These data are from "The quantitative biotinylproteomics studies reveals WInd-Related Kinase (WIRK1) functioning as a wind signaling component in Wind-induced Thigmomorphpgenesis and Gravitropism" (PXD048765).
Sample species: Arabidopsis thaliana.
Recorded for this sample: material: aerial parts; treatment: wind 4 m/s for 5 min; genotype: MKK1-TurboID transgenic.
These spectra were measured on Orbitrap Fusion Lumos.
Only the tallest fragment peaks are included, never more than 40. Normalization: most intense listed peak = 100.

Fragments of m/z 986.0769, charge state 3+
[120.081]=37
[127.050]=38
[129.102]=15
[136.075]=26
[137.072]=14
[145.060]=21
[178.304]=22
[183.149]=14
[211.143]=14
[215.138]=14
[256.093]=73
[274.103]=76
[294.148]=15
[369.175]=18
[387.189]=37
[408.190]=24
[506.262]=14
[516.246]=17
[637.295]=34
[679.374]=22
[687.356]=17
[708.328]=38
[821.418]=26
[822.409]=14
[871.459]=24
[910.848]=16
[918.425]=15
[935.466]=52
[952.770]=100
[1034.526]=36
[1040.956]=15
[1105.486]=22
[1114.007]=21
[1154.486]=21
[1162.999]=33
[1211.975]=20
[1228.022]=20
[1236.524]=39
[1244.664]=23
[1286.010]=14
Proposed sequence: GSELFDES(ph)NSDHFS(ph)PIVNLATQNM(ox)K
Posterior probability: 0.45
Other contenders: GSELFDESNS(ph)DHFS(ph)PIVNLATQNM(ox)K - 0.45
From protein: Protein SOSEKI 3 (SOK3, Q8GYT8)
Interpreted peaks, taking the likeliest candidate: 120.081 immonium F, 127.050 b2-H2O, 129.102 y1-H2O, 145.060 b2, 183.149 int PI-CO, 211.143 int PI, 256.093 b3-H2O, 274.103 b3, 294.148 y2, 369.175 b4-H2O, 387.189 b4, 408.190 y3, 516.246 b5-H2O, 637.295 y5, 708.328 y6, 821.418 y7, 822.409 y7 iso1, 871.459 y8-CH4SO, 918.425 y8-NH3, 935.466 y8, 1034.526 y9, 1040.956 y18-H3PO4^2, 1105.486 y19-H3PO4^2, 1162.999 y20-H3PO4^2, 1211.975 y20^2, 1236.524 y21-H3PO4^2, 1244.664 y11